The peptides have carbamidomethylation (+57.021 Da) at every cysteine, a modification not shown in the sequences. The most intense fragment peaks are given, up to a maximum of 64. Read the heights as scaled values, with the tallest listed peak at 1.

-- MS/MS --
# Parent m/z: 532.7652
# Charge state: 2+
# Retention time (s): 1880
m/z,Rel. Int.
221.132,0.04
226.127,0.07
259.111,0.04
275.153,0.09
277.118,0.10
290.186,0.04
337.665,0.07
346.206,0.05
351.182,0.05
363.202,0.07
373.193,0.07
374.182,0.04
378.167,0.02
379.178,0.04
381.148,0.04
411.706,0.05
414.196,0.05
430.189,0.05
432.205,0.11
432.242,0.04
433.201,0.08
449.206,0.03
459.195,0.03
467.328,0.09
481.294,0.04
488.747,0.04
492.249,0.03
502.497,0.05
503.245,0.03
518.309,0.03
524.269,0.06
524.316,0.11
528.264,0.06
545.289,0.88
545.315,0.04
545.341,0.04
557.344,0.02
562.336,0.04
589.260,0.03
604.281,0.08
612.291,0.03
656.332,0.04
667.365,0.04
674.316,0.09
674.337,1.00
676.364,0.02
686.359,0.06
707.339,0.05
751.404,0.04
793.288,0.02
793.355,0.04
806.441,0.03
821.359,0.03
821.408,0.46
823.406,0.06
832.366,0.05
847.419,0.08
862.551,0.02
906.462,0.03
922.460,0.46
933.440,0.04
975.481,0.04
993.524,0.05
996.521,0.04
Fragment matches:
y3: 432.205
y4: 545.289
y5: 674.337
y5(2+): 337.665
y6: 821.408
y7: 922.460
b7: 793.355
y3-18: 414.196
y4-17: 528.264
y5-18: 656.332
y8-18: 975.481
b4-18: 373.193
internal-FE-18: 259.111
internal-FE: 277.118
internal-TFE: 378.167
internal-ATFE: 449.206
Peptide: AATFELCPR [secure]
Modifications: only the fixed ones; Elemental formula: C46H73N13O14S; Calculated monoisotopic mass: 1063.5121 Da; Intensity explained: 60%; Bond coverage: 6 of 8; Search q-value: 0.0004; Precursor neutral mass: 1063.516 Da; Order not shown by the fragments: P8-R9

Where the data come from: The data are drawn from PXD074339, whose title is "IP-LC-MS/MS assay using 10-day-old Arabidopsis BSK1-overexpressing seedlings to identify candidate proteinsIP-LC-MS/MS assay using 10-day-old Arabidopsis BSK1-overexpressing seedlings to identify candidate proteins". The biological source of the sample is Arabidopsis thaliana. Seedling proteins extracted in sucrose/Tris buffer, anti-GFP magnetic bead immunoprecipitation, DTT reduction, iodoacetamide alkylation, trypsin digestion; Easy-nLC 1200 coupled to timsTOF Pro LC-MS/MS. Experimental condition: material: seedlings; time: 10 days; extract: anti-GFP immunoprecipitation. Protease: trypsin. The mass spectrometer used was timsTOF Pro, with CID as the fragmentation method.